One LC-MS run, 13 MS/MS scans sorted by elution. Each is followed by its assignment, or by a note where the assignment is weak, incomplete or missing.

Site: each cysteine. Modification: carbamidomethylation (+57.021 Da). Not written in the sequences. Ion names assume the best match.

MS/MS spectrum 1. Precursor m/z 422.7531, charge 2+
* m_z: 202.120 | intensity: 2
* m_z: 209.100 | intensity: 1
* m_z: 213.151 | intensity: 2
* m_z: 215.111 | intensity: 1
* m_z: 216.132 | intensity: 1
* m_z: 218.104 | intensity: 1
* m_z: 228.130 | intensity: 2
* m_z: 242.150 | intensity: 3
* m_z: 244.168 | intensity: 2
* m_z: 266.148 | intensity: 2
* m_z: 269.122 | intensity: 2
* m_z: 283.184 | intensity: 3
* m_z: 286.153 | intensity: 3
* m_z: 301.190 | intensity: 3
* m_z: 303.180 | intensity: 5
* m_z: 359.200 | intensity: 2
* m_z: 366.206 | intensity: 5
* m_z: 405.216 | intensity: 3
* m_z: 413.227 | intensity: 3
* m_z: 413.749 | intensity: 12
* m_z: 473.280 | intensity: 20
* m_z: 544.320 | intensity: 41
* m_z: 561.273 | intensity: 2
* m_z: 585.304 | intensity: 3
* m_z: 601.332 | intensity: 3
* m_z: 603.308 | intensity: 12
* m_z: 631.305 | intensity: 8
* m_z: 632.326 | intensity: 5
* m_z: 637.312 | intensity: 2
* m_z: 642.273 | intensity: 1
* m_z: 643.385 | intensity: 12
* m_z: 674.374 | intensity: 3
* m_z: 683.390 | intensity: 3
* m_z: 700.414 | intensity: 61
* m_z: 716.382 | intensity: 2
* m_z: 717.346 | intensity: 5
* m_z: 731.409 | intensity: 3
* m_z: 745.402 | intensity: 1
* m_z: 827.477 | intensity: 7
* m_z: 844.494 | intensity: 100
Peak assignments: nothing assigned
Possible identities: no peptide assigned

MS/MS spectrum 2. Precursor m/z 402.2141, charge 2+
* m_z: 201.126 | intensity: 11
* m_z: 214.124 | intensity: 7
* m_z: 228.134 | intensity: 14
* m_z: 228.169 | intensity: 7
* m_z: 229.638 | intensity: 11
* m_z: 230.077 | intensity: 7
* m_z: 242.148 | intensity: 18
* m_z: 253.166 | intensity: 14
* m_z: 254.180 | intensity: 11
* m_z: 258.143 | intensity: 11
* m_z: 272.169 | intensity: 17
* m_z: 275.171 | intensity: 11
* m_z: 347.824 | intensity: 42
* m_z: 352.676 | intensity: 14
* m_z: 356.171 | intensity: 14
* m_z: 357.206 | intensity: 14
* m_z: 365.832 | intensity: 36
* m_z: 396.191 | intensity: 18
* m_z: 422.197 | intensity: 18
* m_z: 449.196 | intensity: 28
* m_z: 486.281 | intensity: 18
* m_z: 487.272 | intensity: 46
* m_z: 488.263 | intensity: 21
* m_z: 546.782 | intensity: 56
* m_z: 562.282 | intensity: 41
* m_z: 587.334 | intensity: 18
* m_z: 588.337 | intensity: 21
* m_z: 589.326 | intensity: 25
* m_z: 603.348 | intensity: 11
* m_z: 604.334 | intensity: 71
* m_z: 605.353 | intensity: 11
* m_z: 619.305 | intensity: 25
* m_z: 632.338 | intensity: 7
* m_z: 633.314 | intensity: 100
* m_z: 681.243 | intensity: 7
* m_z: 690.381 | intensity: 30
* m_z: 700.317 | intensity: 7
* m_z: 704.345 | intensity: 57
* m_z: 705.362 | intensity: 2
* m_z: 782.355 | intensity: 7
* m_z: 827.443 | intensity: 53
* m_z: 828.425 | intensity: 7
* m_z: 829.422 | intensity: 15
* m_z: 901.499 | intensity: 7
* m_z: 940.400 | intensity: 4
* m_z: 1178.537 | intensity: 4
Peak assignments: y3 (449.196) | y4 (562.282) | y5 (633.314) | y6 (704.345) | y6 2+ (352.676) | b3 (242.148)
Possible identities:
* VAALCNR, 0.65
* anything else, 0.35

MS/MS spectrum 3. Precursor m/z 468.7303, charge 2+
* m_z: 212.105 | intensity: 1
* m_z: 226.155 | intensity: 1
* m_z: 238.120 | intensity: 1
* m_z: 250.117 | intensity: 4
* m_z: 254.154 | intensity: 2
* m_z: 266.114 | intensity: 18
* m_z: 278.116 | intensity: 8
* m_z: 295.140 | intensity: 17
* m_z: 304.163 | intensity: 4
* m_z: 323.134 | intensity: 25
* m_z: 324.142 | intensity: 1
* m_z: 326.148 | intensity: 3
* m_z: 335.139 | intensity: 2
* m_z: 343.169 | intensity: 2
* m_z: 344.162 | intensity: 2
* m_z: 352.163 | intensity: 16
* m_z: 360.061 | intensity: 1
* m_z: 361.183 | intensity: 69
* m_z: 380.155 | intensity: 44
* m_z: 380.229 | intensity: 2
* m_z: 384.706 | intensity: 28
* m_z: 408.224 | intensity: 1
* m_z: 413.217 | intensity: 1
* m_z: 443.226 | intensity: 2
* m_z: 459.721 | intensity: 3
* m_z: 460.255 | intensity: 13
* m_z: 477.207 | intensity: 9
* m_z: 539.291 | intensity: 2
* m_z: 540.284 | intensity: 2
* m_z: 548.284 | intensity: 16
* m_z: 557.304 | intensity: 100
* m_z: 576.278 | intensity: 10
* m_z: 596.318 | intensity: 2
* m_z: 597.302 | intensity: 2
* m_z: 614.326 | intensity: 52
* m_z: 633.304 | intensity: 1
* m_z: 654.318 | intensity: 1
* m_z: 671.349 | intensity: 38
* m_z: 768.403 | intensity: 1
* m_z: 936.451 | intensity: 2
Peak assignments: y2 (304.163) | y3 (361.183) | y4 (460.255) | y5 (557.304) | y6 (614.326) | y7 (671.349) | y8 (768.403) | y8 2+ (384.706) | y9 2+ (413.217) | b3 (266.114) | b4 (323.134) | b5 (380.155) | b6 (477.207) | b7 (576.278) | b8 (633.304) | y3-H2O (343.169) | y3-NH3 (344.162) | y4-NH3 (443.226) | y5-H2O (539.291) | y5-NH3 (540.284) | y6-H2O (596.318) | y6-NH3 (597.302) | y7-NH3 (654.318) | a3 (238.120) | a4 (295.140) | a5 (352.163) | a7 (548.284) | p-H2O 2+ (459.721) | p (936.451) | internal GPG (212.105) | internal PGGPV (408.224)
Possible identities:
* (pyro)-QGPGGPVGER, 0.99
Share of listed intensity explained: 95%

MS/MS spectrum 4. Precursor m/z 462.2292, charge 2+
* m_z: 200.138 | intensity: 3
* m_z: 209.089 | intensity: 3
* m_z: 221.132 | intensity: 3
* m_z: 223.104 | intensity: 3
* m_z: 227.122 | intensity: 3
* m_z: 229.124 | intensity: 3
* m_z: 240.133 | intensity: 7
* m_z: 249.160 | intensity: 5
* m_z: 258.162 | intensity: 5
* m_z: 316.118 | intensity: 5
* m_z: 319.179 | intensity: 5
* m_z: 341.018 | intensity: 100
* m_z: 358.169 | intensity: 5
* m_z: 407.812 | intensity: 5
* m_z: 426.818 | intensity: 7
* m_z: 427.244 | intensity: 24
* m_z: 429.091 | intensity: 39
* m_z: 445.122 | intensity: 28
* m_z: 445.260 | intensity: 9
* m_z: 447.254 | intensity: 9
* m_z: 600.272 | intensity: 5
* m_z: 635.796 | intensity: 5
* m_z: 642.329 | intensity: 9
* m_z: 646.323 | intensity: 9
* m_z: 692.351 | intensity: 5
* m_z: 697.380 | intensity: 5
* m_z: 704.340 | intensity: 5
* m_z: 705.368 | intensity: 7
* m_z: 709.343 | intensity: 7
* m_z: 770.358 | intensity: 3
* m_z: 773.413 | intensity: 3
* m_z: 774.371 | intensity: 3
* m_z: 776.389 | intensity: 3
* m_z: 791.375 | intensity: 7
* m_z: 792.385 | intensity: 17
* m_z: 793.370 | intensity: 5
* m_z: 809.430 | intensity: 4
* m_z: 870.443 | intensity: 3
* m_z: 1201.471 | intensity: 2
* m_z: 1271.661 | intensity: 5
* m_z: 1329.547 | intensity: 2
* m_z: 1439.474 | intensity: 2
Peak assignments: nothing assigned
Possible identities: no confident match

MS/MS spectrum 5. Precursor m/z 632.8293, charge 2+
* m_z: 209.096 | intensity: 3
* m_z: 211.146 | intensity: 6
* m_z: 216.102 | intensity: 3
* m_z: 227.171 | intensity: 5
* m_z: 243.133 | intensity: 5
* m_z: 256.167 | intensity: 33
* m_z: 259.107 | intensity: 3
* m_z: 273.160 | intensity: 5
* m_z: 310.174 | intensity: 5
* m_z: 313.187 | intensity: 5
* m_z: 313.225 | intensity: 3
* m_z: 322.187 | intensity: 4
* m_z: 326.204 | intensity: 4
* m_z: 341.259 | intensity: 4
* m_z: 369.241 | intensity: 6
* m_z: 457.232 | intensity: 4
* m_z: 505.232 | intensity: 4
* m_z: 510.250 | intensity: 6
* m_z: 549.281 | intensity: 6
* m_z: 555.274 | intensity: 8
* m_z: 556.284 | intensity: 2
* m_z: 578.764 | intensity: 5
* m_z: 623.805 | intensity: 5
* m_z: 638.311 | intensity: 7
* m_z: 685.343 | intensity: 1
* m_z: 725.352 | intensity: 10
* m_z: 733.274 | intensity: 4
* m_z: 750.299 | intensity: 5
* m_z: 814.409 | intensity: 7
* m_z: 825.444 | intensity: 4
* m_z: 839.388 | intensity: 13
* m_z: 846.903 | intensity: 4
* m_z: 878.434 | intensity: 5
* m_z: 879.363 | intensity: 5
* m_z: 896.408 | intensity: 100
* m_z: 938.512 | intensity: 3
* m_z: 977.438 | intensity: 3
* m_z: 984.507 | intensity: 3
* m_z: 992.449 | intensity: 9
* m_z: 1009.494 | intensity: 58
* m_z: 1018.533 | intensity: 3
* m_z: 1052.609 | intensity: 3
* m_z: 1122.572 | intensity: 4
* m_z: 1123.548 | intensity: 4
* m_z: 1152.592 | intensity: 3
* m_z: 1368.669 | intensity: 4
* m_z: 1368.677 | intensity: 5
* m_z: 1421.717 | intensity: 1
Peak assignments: y2 (310.174) | y4 (510.250) | y5 (638.311) | y6 (725.352) | y7 (839.388) | y8 (896.408) | y9 (1009.494) | y10 (1122.572) | b3 (256.167) | y9-NH3 (992.449)
Possible identities:
* AAIIGNSQEAYK, 0.99
Share of listed intensity explained: 61%
Organism: Oncorhynchus mykiss

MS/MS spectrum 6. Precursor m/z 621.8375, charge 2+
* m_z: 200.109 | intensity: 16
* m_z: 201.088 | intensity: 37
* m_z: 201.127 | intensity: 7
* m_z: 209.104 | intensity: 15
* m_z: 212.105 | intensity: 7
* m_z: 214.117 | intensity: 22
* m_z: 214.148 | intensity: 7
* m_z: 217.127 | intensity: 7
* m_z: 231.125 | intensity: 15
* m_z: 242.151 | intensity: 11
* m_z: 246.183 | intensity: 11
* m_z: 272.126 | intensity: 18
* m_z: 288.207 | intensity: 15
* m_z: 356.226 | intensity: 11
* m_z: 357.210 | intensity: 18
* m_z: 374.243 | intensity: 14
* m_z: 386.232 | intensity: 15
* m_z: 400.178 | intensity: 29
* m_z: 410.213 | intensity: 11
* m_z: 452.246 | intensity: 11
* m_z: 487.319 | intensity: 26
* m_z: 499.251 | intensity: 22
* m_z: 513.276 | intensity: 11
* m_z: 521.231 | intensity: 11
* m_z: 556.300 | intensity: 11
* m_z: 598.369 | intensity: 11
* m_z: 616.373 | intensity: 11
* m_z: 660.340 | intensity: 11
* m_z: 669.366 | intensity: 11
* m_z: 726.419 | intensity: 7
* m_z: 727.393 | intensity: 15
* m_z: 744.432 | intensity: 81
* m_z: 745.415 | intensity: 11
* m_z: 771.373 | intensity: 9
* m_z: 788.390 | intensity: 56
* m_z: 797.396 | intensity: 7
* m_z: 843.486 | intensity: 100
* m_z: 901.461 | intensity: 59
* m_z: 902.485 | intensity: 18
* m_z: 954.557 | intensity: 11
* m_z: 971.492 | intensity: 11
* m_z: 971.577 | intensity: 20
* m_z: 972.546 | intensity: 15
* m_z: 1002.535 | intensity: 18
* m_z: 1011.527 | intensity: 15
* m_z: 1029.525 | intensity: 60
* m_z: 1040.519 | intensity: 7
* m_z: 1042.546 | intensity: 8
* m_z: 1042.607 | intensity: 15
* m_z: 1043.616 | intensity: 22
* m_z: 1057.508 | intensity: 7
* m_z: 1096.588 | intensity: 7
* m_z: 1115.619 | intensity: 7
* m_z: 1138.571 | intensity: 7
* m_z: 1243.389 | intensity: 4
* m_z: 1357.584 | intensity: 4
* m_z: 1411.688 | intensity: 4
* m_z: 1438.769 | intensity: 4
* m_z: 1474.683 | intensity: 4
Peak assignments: y2 (246.183) | y3 (374.243) | y4 (487.319) | y5 (616.373) | y6 (744.432) | y7 (843.486) | y8 (971.577) | y9 (1042.607) | b2 (201.088) | b3 (272.126) | b4 (400.178) | b5 (499.251) | b10 (1096.588) | y3-NH3 (357.210) | y5-H2O (598.369) | y6-H2O (726.419) | y6-NH3 (727.393) | y9-NH3 2+ (513.276) | internal LQ (242.151)
Possible identities:
* AEAQVQELQVK, 0.99
Share of listed intensity explained: 45%

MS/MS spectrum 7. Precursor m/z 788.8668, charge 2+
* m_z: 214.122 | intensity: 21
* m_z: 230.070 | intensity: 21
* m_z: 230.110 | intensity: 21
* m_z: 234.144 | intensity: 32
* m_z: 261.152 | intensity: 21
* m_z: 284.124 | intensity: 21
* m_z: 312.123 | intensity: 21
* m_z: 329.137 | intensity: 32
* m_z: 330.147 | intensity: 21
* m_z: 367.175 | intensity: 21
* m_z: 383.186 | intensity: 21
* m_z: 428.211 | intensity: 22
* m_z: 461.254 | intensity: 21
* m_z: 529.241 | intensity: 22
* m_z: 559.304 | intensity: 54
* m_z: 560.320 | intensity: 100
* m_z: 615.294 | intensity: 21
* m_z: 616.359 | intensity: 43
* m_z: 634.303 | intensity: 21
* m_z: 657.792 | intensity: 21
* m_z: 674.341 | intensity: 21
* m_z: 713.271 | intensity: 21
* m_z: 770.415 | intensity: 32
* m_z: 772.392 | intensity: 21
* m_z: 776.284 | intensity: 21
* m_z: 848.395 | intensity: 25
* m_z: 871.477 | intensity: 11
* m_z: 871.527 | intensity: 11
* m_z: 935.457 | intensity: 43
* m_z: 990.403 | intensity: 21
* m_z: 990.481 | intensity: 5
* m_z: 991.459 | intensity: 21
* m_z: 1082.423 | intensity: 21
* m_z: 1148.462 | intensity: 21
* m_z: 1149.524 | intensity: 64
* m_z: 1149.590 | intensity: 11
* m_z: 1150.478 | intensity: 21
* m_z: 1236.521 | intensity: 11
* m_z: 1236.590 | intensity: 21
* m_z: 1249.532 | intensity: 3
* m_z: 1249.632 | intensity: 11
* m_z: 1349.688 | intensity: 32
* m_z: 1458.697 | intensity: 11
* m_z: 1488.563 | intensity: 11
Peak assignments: y2 (261.152) | y5 (616.359) | y10 (1149.524) | b2 (214.122) | b3 (329.137) | b4 (428.211) | y7-H2O (770.415) | b3-NH3 (312.123)
Possible identities:
* VNDVCSNGDELINK, 0.90
Share of listed intensity explained: 24%

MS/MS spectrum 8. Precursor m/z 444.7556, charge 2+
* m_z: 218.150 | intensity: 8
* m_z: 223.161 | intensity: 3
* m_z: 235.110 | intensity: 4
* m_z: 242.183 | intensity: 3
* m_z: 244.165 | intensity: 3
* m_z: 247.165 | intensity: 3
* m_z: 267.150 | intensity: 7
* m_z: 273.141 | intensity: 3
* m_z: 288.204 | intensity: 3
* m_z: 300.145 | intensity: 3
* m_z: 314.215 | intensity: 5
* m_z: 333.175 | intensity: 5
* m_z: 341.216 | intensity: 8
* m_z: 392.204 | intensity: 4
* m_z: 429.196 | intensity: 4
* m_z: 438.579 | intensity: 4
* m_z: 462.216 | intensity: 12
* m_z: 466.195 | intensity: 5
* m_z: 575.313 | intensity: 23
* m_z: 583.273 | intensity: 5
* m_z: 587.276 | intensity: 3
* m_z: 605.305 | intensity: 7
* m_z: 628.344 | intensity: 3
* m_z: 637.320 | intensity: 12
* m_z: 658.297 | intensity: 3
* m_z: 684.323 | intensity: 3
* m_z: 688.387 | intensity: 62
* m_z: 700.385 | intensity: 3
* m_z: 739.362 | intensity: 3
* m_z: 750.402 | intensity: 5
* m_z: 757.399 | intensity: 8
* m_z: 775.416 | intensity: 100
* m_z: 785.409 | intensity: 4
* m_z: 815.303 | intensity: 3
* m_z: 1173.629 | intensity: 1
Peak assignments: y2 (218.150) | y3 (333.175) | y4 (462.216) | y6 (688.387) | y7 (775.416) | y7-H2O (757.399) | internal LEDA (429.196)
Possible identities:
* ISLLEDAK, 0.99
Share of listed intensity explained: 61%

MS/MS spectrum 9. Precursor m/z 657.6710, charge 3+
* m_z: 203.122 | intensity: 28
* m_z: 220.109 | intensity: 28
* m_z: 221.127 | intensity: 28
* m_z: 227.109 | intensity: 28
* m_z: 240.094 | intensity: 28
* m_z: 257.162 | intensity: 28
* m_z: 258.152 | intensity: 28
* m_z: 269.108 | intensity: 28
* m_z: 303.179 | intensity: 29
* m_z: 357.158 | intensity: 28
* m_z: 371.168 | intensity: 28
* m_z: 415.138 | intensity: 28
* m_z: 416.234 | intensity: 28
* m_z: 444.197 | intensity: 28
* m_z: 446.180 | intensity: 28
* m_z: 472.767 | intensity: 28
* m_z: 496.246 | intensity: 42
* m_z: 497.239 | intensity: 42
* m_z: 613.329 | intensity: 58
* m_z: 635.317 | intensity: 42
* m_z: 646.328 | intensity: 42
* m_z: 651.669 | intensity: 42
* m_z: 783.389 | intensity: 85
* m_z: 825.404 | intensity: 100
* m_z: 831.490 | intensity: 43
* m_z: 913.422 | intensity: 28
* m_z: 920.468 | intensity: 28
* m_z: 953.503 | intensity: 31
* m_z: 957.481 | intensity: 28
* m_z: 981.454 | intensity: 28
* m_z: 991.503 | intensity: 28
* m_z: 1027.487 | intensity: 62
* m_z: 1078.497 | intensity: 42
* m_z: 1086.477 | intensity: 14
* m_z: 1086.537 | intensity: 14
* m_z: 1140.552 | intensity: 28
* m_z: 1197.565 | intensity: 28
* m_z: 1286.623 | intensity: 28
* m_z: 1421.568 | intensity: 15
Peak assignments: y5 (646.328) | y7 2+ (416.234) | y8 2+ (472.767) | b5 (613.329) | b7 (825.404) | b9 (1027.487) | b10 (1140.552) | b11 (1197.565) | b4-H2O (496.246) | b4-NH3 (497.239) | p-H2O 3+ (651.669)
Possible identities:
* EDLRVPDSDLGKEIEQK, 0.90
Share of listed intensity explained: 37%

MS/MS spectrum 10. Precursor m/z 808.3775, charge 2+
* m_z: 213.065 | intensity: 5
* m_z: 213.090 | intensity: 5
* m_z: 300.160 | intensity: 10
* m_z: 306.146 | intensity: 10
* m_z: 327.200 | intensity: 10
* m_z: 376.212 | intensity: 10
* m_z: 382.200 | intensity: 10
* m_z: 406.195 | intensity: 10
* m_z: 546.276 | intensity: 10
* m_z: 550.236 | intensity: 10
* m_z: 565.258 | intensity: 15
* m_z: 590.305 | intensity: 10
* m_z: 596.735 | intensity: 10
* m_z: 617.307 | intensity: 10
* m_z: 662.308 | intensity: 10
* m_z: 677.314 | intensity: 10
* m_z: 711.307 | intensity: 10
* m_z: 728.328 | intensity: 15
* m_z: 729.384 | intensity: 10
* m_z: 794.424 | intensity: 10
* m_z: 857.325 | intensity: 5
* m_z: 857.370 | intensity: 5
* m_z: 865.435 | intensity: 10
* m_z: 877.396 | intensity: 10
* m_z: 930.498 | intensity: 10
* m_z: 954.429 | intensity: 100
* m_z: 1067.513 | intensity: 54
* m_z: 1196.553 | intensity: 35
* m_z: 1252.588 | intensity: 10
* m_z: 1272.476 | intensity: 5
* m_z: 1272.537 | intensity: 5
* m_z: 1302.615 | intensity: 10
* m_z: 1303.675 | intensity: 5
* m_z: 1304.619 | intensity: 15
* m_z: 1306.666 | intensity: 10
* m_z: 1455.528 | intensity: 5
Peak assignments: y4 (565.258) | y5 (728.328) | y6 (857.370) | y7 (954.429) | y8 (1067.513) | y9 (1196.553) | b6 (662.308) | y5-NH3 (711.307)
Possible identities:
* AGYQELPEYENFR, 0.90
Share of listed intensity explained: 50%

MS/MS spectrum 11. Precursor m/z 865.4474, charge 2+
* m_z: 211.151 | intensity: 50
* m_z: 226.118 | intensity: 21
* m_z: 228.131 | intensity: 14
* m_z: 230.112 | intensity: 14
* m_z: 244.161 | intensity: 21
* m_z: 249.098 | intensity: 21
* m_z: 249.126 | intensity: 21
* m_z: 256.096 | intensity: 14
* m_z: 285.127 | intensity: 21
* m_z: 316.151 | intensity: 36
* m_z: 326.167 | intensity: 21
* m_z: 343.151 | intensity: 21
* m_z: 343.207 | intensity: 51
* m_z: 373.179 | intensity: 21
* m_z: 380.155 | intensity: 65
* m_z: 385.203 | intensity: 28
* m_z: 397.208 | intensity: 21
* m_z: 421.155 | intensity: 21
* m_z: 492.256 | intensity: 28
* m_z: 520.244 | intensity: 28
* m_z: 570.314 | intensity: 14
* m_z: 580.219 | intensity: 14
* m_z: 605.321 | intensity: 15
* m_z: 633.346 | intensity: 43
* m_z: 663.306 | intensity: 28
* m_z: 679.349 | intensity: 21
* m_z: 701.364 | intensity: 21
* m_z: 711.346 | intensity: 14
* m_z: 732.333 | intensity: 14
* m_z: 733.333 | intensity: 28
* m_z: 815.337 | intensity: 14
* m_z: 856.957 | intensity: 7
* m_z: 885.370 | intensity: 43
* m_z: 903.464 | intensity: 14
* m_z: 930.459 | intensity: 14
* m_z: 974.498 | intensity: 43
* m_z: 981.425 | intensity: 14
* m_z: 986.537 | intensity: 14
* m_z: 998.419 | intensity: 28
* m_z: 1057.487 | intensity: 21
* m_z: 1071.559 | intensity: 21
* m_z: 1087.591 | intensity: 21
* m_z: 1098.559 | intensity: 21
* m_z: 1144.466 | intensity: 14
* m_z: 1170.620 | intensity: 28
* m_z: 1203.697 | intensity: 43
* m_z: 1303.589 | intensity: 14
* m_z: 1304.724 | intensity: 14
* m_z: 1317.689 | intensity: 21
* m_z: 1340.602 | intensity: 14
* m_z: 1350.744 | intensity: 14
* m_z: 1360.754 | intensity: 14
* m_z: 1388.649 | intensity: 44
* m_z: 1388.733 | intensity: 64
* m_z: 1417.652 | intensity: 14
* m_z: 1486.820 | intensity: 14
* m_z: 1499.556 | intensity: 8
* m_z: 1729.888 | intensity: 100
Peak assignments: y2 (244.161) | y10 (1203.697) | y11 (1350.744) | b3 (380.155) | b7 (885.370) | b8-NH3 (981.425) | b11-H2O (1340.602) | p (1729.888)
Possible identities:
* (ac)-AEHFTEQIVFNKPK, 0.90
Share of listed intensity explained: 22%

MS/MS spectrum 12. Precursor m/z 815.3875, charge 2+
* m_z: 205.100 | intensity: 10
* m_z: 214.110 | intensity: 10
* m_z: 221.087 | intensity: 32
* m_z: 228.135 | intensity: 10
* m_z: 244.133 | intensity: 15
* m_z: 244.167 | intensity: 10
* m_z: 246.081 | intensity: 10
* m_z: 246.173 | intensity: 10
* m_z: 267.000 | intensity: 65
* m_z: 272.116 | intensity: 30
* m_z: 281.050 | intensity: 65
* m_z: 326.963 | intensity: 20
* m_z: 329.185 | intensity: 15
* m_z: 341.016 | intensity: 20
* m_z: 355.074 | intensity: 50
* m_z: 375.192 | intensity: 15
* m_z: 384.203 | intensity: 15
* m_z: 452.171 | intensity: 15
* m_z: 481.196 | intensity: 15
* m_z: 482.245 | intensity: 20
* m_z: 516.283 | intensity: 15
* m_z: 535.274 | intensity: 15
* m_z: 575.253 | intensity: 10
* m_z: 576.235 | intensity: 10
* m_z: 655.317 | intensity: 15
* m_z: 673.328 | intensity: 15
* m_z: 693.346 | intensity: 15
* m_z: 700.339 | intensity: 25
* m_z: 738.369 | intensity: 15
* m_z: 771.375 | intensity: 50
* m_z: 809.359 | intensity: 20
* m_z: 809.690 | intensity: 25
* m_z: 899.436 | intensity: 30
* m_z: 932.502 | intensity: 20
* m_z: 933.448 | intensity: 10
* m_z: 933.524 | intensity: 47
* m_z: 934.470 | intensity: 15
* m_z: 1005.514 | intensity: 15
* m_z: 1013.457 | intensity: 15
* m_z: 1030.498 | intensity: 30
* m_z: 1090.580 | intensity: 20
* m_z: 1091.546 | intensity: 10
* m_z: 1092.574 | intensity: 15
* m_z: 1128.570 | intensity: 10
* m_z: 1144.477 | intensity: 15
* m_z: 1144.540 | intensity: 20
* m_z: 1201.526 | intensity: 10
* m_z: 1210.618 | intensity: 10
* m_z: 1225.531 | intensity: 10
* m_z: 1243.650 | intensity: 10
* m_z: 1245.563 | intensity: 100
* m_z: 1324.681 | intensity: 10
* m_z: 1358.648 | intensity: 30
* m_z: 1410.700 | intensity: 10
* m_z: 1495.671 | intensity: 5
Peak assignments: y5 (700.339) | y6 (771.375) | y7 (899.436) | y10 (1245.563) | y11 (1358.648) | y8-NH3 (1013.457)
Possible identities:
* DGVITNMQAFNTYR, 0.99
Share of listed intensity explained: 22%
Organism: Oncorhynchus mykiss

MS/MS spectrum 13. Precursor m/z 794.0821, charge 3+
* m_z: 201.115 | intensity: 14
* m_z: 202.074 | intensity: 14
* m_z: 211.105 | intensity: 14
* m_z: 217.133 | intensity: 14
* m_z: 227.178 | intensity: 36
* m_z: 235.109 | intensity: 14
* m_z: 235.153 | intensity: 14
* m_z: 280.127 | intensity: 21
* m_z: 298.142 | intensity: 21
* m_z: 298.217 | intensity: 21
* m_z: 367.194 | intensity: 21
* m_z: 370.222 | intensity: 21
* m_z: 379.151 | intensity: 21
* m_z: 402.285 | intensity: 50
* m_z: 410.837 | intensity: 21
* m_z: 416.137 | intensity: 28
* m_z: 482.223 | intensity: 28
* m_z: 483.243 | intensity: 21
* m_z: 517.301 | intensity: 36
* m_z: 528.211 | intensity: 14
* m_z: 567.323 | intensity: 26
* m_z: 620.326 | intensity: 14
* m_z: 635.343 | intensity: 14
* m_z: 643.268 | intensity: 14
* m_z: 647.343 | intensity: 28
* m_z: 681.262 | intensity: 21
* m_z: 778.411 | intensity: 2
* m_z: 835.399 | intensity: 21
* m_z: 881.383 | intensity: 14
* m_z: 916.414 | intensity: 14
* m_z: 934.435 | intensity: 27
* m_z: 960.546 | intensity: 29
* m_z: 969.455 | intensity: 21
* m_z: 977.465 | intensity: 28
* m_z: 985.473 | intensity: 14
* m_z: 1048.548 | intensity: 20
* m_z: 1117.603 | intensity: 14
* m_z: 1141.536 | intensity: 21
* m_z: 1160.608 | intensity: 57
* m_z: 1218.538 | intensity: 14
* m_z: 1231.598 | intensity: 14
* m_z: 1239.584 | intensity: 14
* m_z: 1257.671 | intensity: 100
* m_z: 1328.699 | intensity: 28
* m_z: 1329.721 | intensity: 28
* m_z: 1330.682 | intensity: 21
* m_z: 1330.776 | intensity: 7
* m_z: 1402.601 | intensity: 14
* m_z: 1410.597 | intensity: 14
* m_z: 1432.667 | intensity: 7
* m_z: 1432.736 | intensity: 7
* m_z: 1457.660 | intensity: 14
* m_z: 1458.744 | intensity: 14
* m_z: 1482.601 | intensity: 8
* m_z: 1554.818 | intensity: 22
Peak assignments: y3 (402.285) | y4 (517.301) | y10 (1160.608) | y11 (1257.671) | y12 (1328.699) | y14 (1554.818) | y18 2+ (985.473) | b2 (227.178) | b3 (298.217) | y11-H2O 2+ (620.326) | internal NADD (416.137) | internal PEAPS (482.223)
Possible identities:
* LIAINADDPEAPSLNSIEDVRK, 0.90
Share of listed intensity explained: 37%

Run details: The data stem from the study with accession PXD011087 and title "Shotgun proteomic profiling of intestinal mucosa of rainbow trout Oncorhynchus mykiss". The sample material stems from Oncorhynchus mykiss. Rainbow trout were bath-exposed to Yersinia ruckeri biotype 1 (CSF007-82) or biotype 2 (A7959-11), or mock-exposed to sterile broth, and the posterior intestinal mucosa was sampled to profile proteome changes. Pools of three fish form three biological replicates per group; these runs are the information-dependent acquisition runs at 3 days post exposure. Sample conditions: material: posterior intestinal mucosa; treatment: mock exposure (sterile tryptic soya broth); time: 3 days post exposure; extract: FASP tryptic digest. Digestion protease: trypsin. Note that the instrument was TripleTOF 5600.